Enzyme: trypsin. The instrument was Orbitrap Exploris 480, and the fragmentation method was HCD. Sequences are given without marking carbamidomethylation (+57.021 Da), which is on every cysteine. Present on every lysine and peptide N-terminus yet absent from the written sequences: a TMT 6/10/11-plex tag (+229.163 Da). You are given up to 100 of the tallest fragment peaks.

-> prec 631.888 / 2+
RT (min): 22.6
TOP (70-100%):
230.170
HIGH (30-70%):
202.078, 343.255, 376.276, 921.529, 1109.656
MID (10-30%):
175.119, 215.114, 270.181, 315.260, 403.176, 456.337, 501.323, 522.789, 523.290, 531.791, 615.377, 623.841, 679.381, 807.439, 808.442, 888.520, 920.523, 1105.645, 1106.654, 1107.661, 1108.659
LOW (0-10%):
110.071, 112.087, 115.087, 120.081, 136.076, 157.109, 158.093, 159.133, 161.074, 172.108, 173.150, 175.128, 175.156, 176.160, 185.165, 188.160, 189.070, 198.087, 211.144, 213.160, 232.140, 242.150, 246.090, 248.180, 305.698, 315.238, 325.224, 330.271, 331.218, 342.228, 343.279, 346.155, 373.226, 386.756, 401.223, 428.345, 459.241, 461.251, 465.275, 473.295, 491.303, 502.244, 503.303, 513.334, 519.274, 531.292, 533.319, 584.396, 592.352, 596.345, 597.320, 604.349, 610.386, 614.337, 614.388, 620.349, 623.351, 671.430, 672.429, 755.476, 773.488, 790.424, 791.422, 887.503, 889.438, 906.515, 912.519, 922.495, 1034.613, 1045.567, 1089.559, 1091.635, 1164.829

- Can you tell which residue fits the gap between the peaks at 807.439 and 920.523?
  Difference 113.084, in line with leucine or isoleucine (L/I) (residue mass 113.084).

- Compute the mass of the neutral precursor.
  1261.761 Da, the result of (m/z minus 1.00728) times 2.

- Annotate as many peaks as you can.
  cleaved tag = 230.170; a1 = 315.260; b1 = 343.255; y1 = 376.276; a2 = 428.345; b2 = 456.337; y2-H2O = 473.295; y2 = 491.303; b3 = 584.396; y3 = 592.352; b4 = 671.430; y4 = 679.381; y5 = 807.439; y5 M+1 = 808.442; b6 = 887.503; y6 = 920.523

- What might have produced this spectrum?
    IIQSTDK - firm, 99%